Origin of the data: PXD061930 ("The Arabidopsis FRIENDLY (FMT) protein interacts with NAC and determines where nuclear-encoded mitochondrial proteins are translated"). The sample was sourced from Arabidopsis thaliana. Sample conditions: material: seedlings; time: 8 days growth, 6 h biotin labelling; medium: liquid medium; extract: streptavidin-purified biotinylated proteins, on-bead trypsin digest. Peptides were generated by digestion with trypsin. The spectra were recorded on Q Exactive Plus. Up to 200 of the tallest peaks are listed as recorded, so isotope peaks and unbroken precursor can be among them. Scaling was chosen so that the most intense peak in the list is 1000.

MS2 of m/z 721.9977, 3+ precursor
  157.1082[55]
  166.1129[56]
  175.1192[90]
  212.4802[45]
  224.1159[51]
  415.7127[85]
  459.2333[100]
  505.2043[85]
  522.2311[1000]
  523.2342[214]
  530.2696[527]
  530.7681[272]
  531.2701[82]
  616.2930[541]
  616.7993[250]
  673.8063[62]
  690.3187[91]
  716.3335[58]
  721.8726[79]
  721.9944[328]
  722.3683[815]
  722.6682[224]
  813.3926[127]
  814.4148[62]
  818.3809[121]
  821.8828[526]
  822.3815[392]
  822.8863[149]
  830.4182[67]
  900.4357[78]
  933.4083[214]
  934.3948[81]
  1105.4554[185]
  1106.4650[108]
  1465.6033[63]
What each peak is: 175.1192 y1, 166.1129 y2++, 830.4182 y8, 415.7127 y8++, 459.2333 y9++, 530.2696 y11++, 616.2930 y13++, 673.8063 y14++, 821.8828 y17++, 522.2311 b4, 690.3187 b6, 818.3809 b7, 933.4083 b8, 1105.4554 b10, 157.1082 y1-H2O, 813.3926 y8-NH3, 900.4357 y9-NH3, 505.2043 b4-NH3, 721.9944 prec+++, 523.2342 b4 isotope, 530.7681 y11++ isotope, 531.2701 y11++ 2nd isotope, 616.7993 y13++ isotope, 822.3815 y17++ isotope, 822.8863 y17++ 2nd isotope, 1106.4650 b10 isotope
Proposed sequence: RYSDPAQN[Deamidated]GDAASPGSGSNRR [90%]
Calculated mass: 2162.9689 Da | Precursor error: +1.1 ppm | Share of listed intensity explained: 80% | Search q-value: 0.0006 | Order taken from the database: R1-D4, P5-A6, G9-D10, P14-N19